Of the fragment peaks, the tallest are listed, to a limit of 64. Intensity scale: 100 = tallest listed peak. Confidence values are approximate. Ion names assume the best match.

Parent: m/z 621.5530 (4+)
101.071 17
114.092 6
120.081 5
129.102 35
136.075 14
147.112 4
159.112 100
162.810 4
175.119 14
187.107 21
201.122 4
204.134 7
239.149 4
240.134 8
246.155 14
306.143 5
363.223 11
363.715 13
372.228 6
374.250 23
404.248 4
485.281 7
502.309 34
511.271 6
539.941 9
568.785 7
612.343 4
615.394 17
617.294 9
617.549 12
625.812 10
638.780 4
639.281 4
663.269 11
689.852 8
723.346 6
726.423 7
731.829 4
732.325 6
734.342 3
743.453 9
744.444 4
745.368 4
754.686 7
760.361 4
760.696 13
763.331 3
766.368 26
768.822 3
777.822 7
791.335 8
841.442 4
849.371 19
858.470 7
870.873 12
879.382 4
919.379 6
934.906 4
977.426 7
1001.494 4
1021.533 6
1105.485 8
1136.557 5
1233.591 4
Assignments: y(1)+ at 175.119, y(2)+ at 246.155, y(3)+ at 374.250, y(4)+ at 502.309, y(5)+ at 615.394, y(6)+ at 743.453, y(6)++ at 372.228, y(7)+ at 858.470, y(8)+ at 1021.533, y(8)++ at 511.271, y(9)+ at 1136.557, y(9)++ at 568.785, y(10)++ at 625.812, y(11)++ at 689.852, y(17)+++ at 723.346, y(18)+++ at 766.368, b(2)+ at 187.107, b(6)+ at 734.342, b(7)+ at 849.371, b(8)+ at 977.426, b(9)+ at 1105.485, b(10)+ at 1233.591, b(10)++ at 617.294, b(12)++ at 731.829, b(14)++ at 870.873, b(15)++ at 934.906, y(4)-NH3+ at 485.281, y(6)-NH3+ at 726.423, y(6)-NH3++ at 363.715, y(7)-NH3+ at 841.442, y(12)-NH3++ at 745.368, a(2)+ at 159.112, Imm-Q at 101.071, Imm-F at 120.081, Imm-Y at 136.075, b(12)++ M+1 at 732.325
Best candidate: SVEDRFDQQKNDYDQLQKAR
Certainty: high
Runners-up: -
Theoretical neutral mass: 2482.1837 Da
Explained intensity: 70%
Bond coverage: 16 of 19
Precursor neutral mass: 2482.183 Da

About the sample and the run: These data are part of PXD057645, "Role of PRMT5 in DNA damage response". The analysed material came from Homo sapiens. The sample: treatment: untreated. The digest was prepared with trypsin. Instrument: Orbitrap Exploris 240, HCD.